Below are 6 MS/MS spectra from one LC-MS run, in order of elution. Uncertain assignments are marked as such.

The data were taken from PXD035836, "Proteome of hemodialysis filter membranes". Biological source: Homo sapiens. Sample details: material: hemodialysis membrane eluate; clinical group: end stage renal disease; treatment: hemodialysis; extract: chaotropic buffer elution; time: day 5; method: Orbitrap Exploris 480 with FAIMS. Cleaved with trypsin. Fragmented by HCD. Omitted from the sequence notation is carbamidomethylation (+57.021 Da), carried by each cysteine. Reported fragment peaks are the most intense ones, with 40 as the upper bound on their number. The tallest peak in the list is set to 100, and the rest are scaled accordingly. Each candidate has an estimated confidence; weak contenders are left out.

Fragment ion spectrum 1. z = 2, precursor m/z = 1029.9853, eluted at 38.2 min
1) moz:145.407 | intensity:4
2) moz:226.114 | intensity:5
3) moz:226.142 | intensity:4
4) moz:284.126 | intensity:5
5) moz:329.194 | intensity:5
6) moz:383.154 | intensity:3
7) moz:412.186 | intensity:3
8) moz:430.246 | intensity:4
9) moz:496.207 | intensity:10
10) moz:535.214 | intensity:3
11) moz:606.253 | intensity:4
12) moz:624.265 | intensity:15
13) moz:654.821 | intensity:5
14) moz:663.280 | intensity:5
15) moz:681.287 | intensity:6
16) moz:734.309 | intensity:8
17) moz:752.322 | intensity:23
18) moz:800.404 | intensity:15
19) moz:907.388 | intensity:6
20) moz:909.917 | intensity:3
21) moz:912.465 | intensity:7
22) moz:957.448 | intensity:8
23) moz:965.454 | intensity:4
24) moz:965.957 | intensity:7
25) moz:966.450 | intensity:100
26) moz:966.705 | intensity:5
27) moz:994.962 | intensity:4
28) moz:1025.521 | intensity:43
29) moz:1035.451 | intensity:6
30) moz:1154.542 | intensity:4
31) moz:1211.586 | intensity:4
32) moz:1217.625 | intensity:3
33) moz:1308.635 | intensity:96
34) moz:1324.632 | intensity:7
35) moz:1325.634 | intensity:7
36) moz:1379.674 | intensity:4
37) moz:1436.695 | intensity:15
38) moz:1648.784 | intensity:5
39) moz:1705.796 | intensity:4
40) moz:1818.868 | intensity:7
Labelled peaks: 329.19 is y3 +GPR, 430.25 is y4 +T, 800.40 is y7 +PCL, 1025.52 is y9 +PQ, 1211.59 is y11 +GE, 1308.64 is y12 +P, 654.82 is y12²⁺, 1379.67 is y13 +A, 1436.70 is y14 +G, 965.96 is y19²⁺, 412.19 is b5, 957.45 is y19-NH3²⁺, 606.25 is b7-NH3, 663.28 is b8-NH3, 734.31 is b9-NH3, 284.13 is int(GP[Oxidation]P[Oxidation])
Putative peptide: AGP[Oxidation]P[Oxidation]GPNGAPGEPQPCLTGPR
Assignment confidence: 0.55
Not ruled out: AGPP[Oxidation]GP[Oxidation]NGAPGEPQPCLTGPR 0.15

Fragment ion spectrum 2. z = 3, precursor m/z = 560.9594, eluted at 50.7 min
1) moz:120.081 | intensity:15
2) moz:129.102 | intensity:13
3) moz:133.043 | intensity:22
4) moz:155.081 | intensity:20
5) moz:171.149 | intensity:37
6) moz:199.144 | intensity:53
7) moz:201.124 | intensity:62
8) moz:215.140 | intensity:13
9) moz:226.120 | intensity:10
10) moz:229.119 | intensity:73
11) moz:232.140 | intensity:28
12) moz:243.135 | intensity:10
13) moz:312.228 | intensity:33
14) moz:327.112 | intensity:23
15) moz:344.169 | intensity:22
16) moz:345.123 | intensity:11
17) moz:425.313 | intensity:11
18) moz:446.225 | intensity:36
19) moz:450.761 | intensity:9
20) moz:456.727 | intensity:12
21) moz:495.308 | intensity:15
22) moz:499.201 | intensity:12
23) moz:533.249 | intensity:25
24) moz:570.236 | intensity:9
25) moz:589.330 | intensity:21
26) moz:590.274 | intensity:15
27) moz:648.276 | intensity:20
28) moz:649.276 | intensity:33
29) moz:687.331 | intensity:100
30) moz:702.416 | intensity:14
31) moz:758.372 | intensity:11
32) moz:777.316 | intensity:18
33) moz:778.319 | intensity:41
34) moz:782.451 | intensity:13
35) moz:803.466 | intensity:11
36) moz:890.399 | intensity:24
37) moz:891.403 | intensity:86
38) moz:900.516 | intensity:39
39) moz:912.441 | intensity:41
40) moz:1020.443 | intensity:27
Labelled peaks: 446.23 is y4, 590.27 is y6 +GS, 687.33 is y7 +P, 344.17 is y7²⁺, 758.37 is y8 +A, 912.44 is y10 +PG, 456.73 is y10²⁺, 199.14 is b2 +VV, 312.23 is b3 +L, 425.31 is b4 +L, 129.10 is y1-H2O, 171.15 is a2, 226.12 is int(PGA), 327.11 is int(PSC-H2O), 345.12 is int(PSC), 499.20 is int(PSCPG), 570.24 is int(PSCPGA), 133.04 is imm(C(cam))
Putative peptide: VVLLPSCPGAPGSP[Oxidation]GEK
Assignment confidence: 0.70

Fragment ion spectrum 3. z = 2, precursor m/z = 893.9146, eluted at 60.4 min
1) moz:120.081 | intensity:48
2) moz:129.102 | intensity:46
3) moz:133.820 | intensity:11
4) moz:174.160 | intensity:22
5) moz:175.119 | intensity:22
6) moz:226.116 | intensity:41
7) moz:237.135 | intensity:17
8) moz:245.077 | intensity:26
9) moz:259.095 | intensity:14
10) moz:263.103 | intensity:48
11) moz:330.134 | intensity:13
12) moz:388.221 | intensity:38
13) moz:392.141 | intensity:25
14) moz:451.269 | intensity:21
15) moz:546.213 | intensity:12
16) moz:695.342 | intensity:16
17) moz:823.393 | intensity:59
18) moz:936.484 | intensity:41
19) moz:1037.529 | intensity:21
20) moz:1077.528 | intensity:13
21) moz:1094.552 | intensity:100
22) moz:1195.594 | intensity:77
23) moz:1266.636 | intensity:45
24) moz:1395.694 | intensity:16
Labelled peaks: 175.12 is y1 +R, 451.27 is y3 +YL, 695.34 is y5 +ED, 823.39 is y6 +Q, 936.48 is y7 +I, 1037.53 is y8 +T, 1094.55 is y9 +G, 1195.59 is y10 +T, 1266.64 is y11 +A, 1395.69 is y12 +E, 263.10 is b2 +FD, 392.14 is b3 +E, 1077.53 is y9-NH3, 245.08 is int(DE), 259.10 is int(EE), 120.08 is imm(F)
Putative peptide: FDEEATGTIQEDYLR
Assignment confidence: 0.99

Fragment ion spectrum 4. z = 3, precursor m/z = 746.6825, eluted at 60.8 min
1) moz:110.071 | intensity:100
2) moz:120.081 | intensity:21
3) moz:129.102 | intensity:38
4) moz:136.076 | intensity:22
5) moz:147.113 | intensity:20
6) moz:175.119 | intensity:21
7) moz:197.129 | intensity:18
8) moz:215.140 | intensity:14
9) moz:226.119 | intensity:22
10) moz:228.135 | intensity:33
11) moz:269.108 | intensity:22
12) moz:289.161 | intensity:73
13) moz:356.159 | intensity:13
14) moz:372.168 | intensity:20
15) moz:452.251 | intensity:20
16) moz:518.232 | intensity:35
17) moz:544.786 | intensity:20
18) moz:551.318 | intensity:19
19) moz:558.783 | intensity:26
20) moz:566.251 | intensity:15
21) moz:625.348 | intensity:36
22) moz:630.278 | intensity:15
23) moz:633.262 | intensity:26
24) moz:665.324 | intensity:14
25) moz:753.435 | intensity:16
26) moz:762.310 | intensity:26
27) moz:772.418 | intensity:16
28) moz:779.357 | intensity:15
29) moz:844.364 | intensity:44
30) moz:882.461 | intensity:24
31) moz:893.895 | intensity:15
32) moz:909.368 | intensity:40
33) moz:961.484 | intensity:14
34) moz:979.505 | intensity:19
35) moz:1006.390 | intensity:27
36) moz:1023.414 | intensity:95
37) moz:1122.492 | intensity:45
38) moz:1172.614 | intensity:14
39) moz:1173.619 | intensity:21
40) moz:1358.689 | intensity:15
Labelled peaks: 175.12 is y1 +R, 289.16 is y2 +N, 518.23 is y4 +ND, 633.26 is y5 +D, 762.31 is y6 +E, 909.37 is y7 +F, 1023.41 is y8 +N, 1122.49 is y9 +V, 630.28 is y10²⁺ +H, 844.36 is y14²⁺, 893.90 is y15²⁺ +V, 452.25 is b4, 551.32 is b5 +V, 979.51 is b9, 558.78 is b10²⁺ +H, 1006.39 is y8-NH3, 961.48 is b9-H2O, 197.13 is a2, 228.14 is int(IN), 372.17 is int(HSF), 110.07 is imm(H), 120.08 is imm(F)
Putative peptide: [Glu->pyro-Glu]-EIINVGHSFHVNFEDNDNR
Assignment confidence: 0.70

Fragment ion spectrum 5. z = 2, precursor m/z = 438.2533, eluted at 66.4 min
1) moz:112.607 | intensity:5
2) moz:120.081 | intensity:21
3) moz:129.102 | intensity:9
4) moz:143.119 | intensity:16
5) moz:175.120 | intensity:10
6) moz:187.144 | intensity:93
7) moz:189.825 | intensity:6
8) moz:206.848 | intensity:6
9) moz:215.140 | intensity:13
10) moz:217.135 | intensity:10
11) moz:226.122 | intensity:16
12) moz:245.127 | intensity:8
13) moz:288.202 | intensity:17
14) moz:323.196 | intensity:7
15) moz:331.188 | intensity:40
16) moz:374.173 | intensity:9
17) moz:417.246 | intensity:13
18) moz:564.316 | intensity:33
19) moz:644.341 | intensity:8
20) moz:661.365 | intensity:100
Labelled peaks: 175.12 is y1 +R, 288.20 is y2 +L, 417.25 is y3 +E, 564.32 is y4 +F, 661.37 is y5 +P, 331.19 is y5²⁺, 215.14 is b2 +TL, 644.34 is y5-NH3, 187.14 is a2, 374.17 is int(PFE), 120.08 is imm(F)
Putative peptide: TLPFELR
Assignment confidence: 0.99

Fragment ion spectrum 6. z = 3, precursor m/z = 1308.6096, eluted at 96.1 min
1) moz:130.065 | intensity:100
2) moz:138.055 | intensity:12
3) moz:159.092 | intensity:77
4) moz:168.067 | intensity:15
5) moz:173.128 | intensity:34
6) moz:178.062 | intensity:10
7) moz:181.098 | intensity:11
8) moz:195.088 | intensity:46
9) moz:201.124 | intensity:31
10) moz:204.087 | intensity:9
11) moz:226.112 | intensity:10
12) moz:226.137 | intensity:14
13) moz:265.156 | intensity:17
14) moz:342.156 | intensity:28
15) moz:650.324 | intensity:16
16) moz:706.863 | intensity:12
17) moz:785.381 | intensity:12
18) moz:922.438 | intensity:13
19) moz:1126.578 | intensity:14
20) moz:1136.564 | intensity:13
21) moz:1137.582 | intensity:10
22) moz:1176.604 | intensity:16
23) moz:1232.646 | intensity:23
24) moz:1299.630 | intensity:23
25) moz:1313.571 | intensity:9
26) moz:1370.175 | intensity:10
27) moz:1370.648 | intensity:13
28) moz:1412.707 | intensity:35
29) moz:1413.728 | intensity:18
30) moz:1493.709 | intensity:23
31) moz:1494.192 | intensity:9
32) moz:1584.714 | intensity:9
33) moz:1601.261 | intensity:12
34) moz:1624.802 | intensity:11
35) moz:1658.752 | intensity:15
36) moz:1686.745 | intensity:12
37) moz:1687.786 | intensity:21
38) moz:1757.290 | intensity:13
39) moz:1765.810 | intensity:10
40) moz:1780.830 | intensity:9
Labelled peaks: 265.16 is y2 +VF, 195.09 is b2 +GH, 342.16 is b3 +F, 785.38 is b7, 922.44 is b8 +H, 1136.56 is b10 +TI, 1299.63 is b11 +Y, 650.32 is b11²⁺, 1412.71 is b12 +L, 706.86 is b12²⁺, 1624.80 is b14 +PD, 1126.58 is b19²⁺, 1232.65 is b21²⁺ +VL, 1370.18 is b23²⁺ +CD, 1601.26 is b27²⁺, 1686.75 is b30²⁺ +GGG, 173.13 is int(LS-CO), 201.12 is int(LS), 159.09 is imm(W)
Putative peptide: GHFLSGWHTIYLPDCRPLTVLCDMDTDGGGWTVF
Assignment confidence: 0.90